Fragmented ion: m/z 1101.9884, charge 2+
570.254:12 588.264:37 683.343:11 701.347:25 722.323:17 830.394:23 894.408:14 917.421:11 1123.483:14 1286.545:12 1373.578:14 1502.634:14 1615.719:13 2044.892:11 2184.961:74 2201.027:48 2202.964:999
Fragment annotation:
722.323: y7
894.408: y9 +AT
1123.483: y11 +ND
1286.545: y12 +Y
1373.578: y13 +S
1502.634: y14 +Q[Deamidated]
1615.719: y15 +I
2044.892: y20
588.264: b7
701.347: b8 +I
830.394: b9 +Q[Deamidated]
917.421: b10 +S
570.254: b7-H2O
683.343: b8-H2O
2202.964: prec
First choice: SADGSAVIQ[Deamidated]SYNDATC[Carbamidomethyl]GTAGTR (0.90)
Modifications: deamidation on Q9 and carbamidomethylation on C16
Monoisotopic mass: 2201.9495 Da
Matched intensity: 91%
Neutral mass: 2201.962 Da
Stretches of unproven order: S1-A2, D3-V7, N12-D13, A14-T15, C16-R22

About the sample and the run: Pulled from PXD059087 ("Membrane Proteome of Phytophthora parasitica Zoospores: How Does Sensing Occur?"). Biological source: Phytophthora nicotianae. Experimental condition: material: zoospore cell body membrane fraction; time: zoospore stage; medium: V8 liquid medium, then 2% water agar for 7 days, zoospores released in water; extract: membrane-enriched (Mem-PER), SDS-PAGE gel band in-gel tryptic digest. Peptides were produced with trypsin as the protease. Source instrument: timsTOF Pro.